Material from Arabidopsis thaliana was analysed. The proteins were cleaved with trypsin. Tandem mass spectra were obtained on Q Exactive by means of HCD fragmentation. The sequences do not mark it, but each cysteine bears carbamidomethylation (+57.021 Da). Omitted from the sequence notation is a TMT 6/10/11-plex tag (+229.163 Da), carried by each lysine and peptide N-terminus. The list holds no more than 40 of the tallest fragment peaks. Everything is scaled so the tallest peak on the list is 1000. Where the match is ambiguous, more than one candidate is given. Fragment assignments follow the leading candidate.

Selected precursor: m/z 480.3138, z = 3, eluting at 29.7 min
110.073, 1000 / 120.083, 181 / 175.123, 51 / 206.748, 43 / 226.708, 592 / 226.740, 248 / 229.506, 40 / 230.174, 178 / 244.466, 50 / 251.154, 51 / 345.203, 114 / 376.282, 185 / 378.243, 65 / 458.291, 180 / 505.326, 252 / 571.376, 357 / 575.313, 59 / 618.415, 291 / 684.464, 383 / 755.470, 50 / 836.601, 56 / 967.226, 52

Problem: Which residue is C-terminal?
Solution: Lysine, i.e. K.

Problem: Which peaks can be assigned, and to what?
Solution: 110.073: imm(H), 230.174: cleaved tag, 251.154: int(LH), 345.203: b1, 376.282: y1, 378.243: y4(2+), 458.291: b2, 505.326: y2, 571.376: b3, 618.415: y3, 684.464: b4, 755.470: y4

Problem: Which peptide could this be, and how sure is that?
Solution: DILLHLEK
How sure: firm